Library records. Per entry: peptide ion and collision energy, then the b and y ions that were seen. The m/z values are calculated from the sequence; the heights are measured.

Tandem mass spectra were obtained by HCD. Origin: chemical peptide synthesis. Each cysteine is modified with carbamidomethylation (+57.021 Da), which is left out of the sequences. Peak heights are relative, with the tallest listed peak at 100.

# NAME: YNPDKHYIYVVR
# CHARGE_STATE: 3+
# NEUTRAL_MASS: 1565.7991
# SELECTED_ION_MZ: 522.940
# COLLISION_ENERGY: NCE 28
mz = 175.119; intensity = 3; annotation = y1
mz = 274.187; intensity = 2; annotation = y2
mz = 278.114; intensity = 23; annotation = b2
mz = 373.256; intensity = 4; annotation = y3
mz = 378.177; intensity = 1; annotation = b6^2+
mz = 459.709; intensity = 3; annotation = b7^2+
mz = 475.266; intensity = 9; annotation = y7^2+
mz = 516.251; intensity = 1; annotation = b8^2+
mz = 536.319; intensity = 20; annotation = y4
mz = 539.314; intensity = 13; annotation = y8^2+
mz = 596.827; intensity = 6; annotation = y9^2+
mz = 645.354; intensity = 100; annotation = y10^2+
mz = 649.403; intensity = 13; annotation = y5
mz = 702.375; intensity = 12; annotation = y11^2+
mz = 812.466; intensity = 17; annotation = y6
mz = 918.410; intensity = 1; annotation = b7
mz = 949.525; intensity = 16; annotation = y7
//

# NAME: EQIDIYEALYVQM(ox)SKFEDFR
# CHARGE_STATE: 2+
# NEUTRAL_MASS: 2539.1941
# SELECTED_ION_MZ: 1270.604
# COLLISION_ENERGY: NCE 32
mz = 258.108; intensity = 54; annotation = b2
mz = 322.187; intensity = 97; annotation = y2
mz = 371.193; intensity = 11; annotation = b3
mz = 486.219; intensity = 35; annotation = b4
mz = 566.257; intensity = 13; annotation = y4
mz = 599.304; intensity = 15; annotation = b5
mz = 713.325; intensity = 32; annotation = y5
mz = 762.367; intensity = 16; annotation = b6
mz = 841.420; intensity = 19; annotation = y6
mz = 891.409; intensity = 12; annotation = b7
mz = 928.452; intensity = 13; annotation = y7
mz = 962.447; intensity = 26; annotation = b8
mz = 1075.488; intensity = 22; annotation = y8
mz = 1203.546; intensity = 42; annotation = y9
mz = 1238.594; intensity = 100; annotation = b10
mz = 1302.615; intensity = 37; annotation = y10
mz = 1465.678; intensity = 46; annotation = y11
mz = 1578.762; intensity = 30; annotation = y12
mz = 1649.799; intensity = 34; annotation = y13
mz = 1941.905; intensity = 13; annotation = y15
//

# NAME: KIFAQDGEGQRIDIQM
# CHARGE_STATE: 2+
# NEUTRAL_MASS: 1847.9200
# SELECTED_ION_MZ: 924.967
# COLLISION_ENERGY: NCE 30
mz = 150.058; intensity = 4; annotation = y1
mz = 242.186; intensity = 30; annotation = b2
mz = 278.117; intensity = 22; annotation = y2
mz = 389.255; intensity = 23; annotation = b3
mz = 391.201; intensity = 8; annotation = y3
mz = 460.292; intensity = 17; annotation = b4
mz = 588.350; intensity = 15; annotation = b5
mz = 615.815; intensity = 11; annotation = b11^2+
mz = 672.357; intensity = 11; annotation = b12^2+
mz = 703.377; intensity = 42; annotation = b6
mz = 729.870; intensity = 100; annotation = b13^2+
mz = 775.413; intensity = 16; annotation = y6
mz = 786.412; intensity = 52; annotation = b14^2+
mz = 850.442; intensity = 68; annotation = b15^2+
mz = 860.920; intensity = 6; annotation = y15^2+
mz = 889.441; intensity = 12; annotation = b8
mz = 903.472; intensity = 13; annotation = y7
mz = 960.493; intensity = 43; annotation = y8
mz = 1074.521; intensity = 6; annotation = b10
mz = 1089.536; intensity = 12; annotation = y9
mz = 1146.557; intensity = 93; annotation = y10
mz = 1230.623; intensity = 6; annotation = b11
mz = 1261.584; intensity = 51; annotation = y11
mz = 1389.643; intensity = 27; annotation = y12
mz = 1458.734; intensity = 12; annotation = b13
mz = 1460.680; intensity = 30; annotation = y13
mz = 1607.748; intensity = 15; annotation = y14
//

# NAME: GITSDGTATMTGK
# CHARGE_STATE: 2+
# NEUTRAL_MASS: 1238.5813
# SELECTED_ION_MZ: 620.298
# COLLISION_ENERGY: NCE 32
mz = 147.113; intensity = 13; annotation = y1
mz = 171.113; intensity = 74; annotation = b2
mz = 204.134; intensity = 25; annotation = y2
mz = 272.160; intensity = 37; annotation = b3
mz = 305.182; intensity = 43; annotation = y3
mz = 436.222; intensity = 34; annotation = y4
mz = 474.219; intensity = 2; annotation = b5
mz = 535.245; intensity = 4; annotation = y11^2+
mz = 537.270; intensity = 43; annotation = y5
mz = 608.307; intensity = 47; annotation = y6
mz = 709.355; intensity = 23; annotation = y7
mz = 766.376; intensity = 98; annotation = y8
mz = 881.403; intensity = 100; annotation = y9
mz = 968.435; intensity = 98; annotation = y10
mz = 1069.483; intensity = 96; annotation = y11
//

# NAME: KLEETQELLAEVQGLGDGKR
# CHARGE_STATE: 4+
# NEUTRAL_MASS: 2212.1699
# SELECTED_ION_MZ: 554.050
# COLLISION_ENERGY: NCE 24
mz = 175.119; intensity = 2; annotation = y1
mz = 242.186; intensity = 1; annotation = b2
mz = 301.163; intensity = 1; annotation = b5^2+
mz = 310.510; intensity = 1; annotation = y9^3+
mz = 351.698; intensity = 3; annotation = y7^2+
mz = 360.235; intensity = 1; annotation = y3
mz = 365.193; intensity = 3; annotation = b6^2+
mz = 371.229; intensity = 2; annotation = b3
mz = 377.204; intensity = 3; annotation = y11^3+
mz = 414.898; intensity = 9; annotation = y12^3+
mz = 415.728; intensity = 6; annotation = y8^2+
mz = 429.714; intensity = 12; annotation = b7^2+
mz = 452.593; intensity = 4; annotation = y13^3+
mz = 465.262; intensity = 14; annotation = y9^2+
mz = 475.262; intensity = 1; annotation = y4
mz = 486.256; intensity = 10; annotation = b8^2+
mz = 500.271; intensity = 4; annotation = b4
mz = 529.783; intensity = 28; annotation = y10^2+
mz = 532.284; intensity = 7; annotation = y5
mz = 538.293; intensity = 1; annotation = y15^3+
mz = 542.798; intensity = 8; annotation = b9^2+
mz = 565.302; intensity = 100; annotation = y11^2+
mz = 578.316; intensity = 2; annotation = b10^2+
mz = 601.319; intensity = 6; annotation = b5
mz = 621.844; intensity = 82; annotation = y12^2+
mz = 645.368; intensity = 1; annotation = y6
mz = 678.386; intensity = 22; annotation = y13^2+
mz = 702.389; intensity = 6; annotation = y7
mz = 729.378; intensity = 8; annotation = b6
mz = 742.907; intensity = 18; annotation = y14^2+
mz = 830.448; intensity = 4; annotation = y8
mz = 858.420; intensity = 30; annotation = b7
mz = 929.516; intensity = 1; annotation = y9
mz = 971.504; intensity = 17; annotation = b8
mz = 1084.589; intensity = 2; annotation = b9
//

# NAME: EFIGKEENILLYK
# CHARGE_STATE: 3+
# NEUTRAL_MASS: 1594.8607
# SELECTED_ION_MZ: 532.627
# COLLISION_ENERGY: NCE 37
mz = 147.113; intensity = 54; annotation = y1
mz = 268.676; intensity = 2; annotation = y4^2+
mz = 277.118; intensity = 11; annotation = b2
mz = 310.176; intensity = 100; annotation = y2
mz = 417.206; intensity = 1; annotation = b7^2+
mz = 423.260; intensity = 51; annotation = y3
mz = 536.344; intensity = 49; annotation = y4
mz = 575.319; intensity = 8; annotation = b5
mz = 575.329; intensity = 8; annotation = y9^2+
mz = 587.311; intensity = 1; annotation = b10^2+
mz = 603.840; intensity = 20; annotation = y10^2+
mz = 649.428; intensity = 9; annotation = y5
mz = 660.382; intensity = 4; annotation = y11^2+
mz = 763.471; intensity = 9; annotation = y6
mz = 833.404; intensity = 1; annotation = b7
mz = 892.514; intensity = 12; annotation = y7
mz = 947.447; intensity = 2; annotation = b8
mz = 1021.556; intensity = 24; annotation = y8
mz = 1149.651; intensity = 1; annotation = y9
mz = 1206.673; intensity = 3; annotation = y10
//

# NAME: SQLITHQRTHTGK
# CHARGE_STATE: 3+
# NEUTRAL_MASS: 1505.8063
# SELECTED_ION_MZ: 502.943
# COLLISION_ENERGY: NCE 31
mz = 147.113; intensity = 9; annotation = y1
mz = 204.134; intensity = 5; annotation = y2
mz = 216.098; intensity = 52; annotation = b2
mz = 305.182; intensity = 9; annotation = y3
mz = 329.182; intensity = 11; annotation = b3
mz = 414.228; intensity = 4; annotation = y7^2+
mz = 482.757; intensity = 12; annotation = y8^2+
mz = 533.281; intensity = 42; annotation = y9^2+
mz = 543.289; intensity = 4; annotation = y5
mz = 589.823; intensity = 45; annotation = y10^2+
mz = 646.365; intensity = 100; annotation = y11^2+
mz = 680.858; intensity = 2; annotation = b12^2+
mz = 699.390; intensity = 3; annotation = y6
mz = 710.394; intensity = 1; annotation = y12^2+
mz = 827.448; intensity = 4; annotation = y7
mz = 964.507; intensity = 2; annotation = y8
mz = 1065.555; intensity = 4; annotation = y9
//

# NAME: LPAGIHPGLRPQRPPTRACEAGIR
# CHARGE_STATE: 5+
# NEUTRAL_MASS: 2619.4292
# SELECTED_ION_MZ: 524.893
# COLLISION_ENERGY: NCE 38
mz = 175.119; intensity = 25; annotation = y1
mz = 211.144; intensity = 9; annotation = b2
mz = 282.181; intensity = 5; annotation = b3
mz = 339.203; intensity = 5; annotation = b4
mz = 345.224; intensity = 3; annotation = y3
mz = 409.880; intensity = 3; annotation = y11^3+
mz = 416.262; intensity = 9; annotation = y4
mz = 536.951; intensity = 7; annotation = y14^3+
mz = 565.790; intensity = 3; annotation = y10^2+
mz = 614.317; intensity = 29; annotation = y11^2+
mz = 645.687; intensity = 9; annotation = y17^3+
mz = 678.038; intensity = 100; annotation = y18^3+
mz = 723.724; intensity = 17; annotation = y19^3+
mz = 756.397; intensity = 7; annotation = y13^2+
mz = 761.419; intensity = 4; annotation = y20^3+
mz = 776.372; intensity = 5; annotation = y7
mz = 780.426; intensity = 5; annotation = y21^3+
mz = 804.105; intensity = 6; annotation = y22^3+
//